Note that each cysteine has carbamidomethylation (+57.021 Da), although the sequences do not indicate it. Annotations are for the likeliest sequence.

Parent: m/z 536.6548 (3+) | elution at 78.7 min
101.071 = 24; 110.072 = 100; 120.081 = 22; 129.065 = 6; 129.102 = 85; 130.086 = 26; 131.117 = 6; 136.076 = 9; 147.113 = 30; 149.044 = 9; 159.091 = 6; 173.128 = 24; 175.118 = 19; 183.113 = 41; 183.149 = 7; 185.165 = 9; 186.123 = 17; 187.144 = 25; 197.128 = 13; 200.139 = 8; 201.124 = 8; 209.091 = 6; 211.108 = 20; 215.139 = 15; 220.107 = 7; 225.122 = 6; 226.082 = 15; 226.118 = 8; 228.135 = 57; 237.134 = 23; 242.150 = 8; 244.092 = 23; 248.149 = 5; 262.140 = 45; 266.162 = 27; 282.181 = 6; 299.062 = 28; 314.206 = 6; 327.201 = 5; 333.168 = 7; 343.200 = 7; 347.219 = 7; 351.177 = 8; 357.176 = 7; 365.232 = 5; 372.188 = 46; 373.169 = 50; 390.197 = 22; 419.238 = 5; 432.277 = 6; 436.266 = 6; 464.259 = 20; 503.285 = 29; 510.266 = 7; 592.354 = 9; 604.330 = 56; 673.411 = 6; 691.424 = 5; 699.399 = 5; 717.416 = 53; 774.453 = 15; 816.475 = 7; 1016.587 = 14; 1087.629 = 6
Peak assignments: 101.071 immonium Q, 110.072 immonium H, 129.102 y1-H2O, 130.086 y1-NH3, 147.113 y1, 173.128 internal VT-CO, 183.113 internal VT-H2O, 187.144 internal LT-CO, 197.128 internal LT-H2O, 200.139 a2, 201.124 internal VT, 211.108 b2-NH3, 215.139 internal LT, 228.135 b2, 237.134 internal VH, 242.150 internal LQ, 244.092 internal QD, 262.140 y2, 266.162 internal HK, 314.206 internal TVL, 327.201 b3, 343.200 internal TLQ, 351.177 internal NVH, 357.176 internal LQD, 365.232 internal VHK, 372.188 y3-H2O, 373.169 y3-NH3, 390.197 y3, 436.266 a4, 464.259 b4, 503.285 y4, 592.354 b5, 604.330 y5, 673.411 b6-H2O, 691.424 b6, 699.399 y6-H2O, 717.416 y6, 774.453 b7-H2O, 816.475 y7, 1016.587 y9
Sequences that fit: {"LNVHKVTVLTLQDK": "99%"}
PTMs: none
Formula: C72H126N20O21
Mass error: +1.2 ppm
Explained intensity: 81%
Cleavages seen: 12 of 13
Protein match: SUMO-activating enzyme subunit 2 (UBA2, Q9UBT2)
Residues: 454-467
Organism: Homo sapiens

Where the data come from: Sampled organism(s): Homo sapiens. The study maps proteome changes in primary human peripheral blood mononuclear cells upon inflammatory stimulation and subsequent dexamethasone treatment. This dataset holds the cytoplasmic protein fraction of untreated control cells from three donors, each analysed as four subsamples with two runs each. Experimental condition: material: peripheral blood mononuclear cells; treatment: untreated control; extract: cytoplasmic proteins; method: LC-MS/MS, Q Exactive. The digestion used trypsin. Fragmented using HCD.